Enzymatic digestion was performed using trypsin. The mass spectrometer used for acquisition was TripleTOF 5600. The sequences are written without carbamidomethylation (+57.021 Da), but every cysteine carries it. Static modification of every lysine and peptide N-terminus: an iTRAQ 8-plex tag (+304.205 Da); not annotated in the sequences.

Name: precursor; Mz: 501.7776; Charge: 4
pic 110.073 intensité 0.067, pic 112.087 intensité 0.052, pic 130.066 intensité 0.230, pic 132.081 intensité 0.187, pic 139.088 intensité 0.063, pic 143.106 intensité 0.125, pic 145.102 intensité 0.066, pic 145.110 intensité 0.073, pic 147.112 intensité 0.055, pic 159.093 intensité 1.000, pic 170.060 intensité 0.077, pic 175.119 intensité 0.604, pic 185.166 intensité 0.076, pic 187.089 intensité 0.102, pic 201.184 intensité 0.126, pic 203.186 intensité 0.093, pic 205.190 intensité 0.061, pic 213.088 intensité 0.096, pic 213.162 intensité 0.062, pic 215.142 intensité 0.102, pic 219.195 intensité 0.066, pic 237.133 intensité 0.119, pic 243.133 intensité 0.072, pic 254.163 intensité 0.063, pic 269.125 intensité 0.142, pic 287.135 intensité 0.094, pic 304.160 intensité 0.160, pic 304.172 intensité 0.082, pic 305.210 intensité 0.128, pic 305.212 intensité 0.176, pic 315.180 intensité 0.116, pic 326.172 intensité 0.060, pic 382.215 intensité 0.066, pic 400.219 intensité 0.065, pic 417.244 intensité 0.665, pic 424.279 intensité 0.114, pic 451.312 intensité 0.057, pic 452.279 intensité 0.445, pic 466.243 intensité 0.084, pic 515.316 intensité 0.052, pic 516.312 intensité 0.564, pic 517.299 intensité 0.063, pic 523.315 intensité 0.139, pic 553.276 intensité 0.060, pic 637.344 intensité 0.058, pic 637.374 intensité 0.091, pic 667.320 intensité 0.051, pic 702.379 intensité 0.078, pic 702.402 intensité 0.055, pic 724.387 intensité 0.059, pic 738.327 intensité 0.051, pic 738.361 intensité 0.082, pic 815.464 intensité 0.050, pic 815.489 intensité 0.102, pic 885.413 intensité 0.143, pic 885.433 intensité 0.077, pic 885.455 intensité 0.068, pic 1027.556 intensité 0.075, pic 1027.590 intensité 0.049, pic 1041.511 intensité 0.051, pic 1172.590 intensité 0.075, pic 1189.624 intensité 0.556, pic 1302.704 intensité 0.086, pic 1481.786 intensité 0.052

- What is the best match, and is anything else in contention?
  FANSPRPDLWVLER, high, 99%

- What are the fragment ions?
  175.12 is y1, 304.16 is y2, 417.24 is y3, 516.31 is y4, 702.40 is y5, 1027.56 is y8, 1481.79 is y12, 452.28 is b1, 523.32 is b2, 724.39 is b4, 1189.62 is b8, 1302.70 is b9, 287.14 is y2-NH3, 400.22 is y3-NH3, 1172.59 is b8-NH3, 424.28 is a1, 213.09 is int PD, 243.13 is int LE, 326.17 is int PDL, 112.09 is immonium R-NH3, 159.09 is immonium W, 305.21 is tag ion

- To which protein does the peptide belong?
  Laminin subunit alpha 5 (LAMA5, A0ABI7WF80), residues 161 to 174 (shared; other genes: 1).

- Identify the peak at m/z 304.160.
  That's y2 at m/z 304.160, in other words the last 2 residues (ER), charge 1+.

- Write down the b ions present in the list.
  b1, b2, b4, b8 and b9.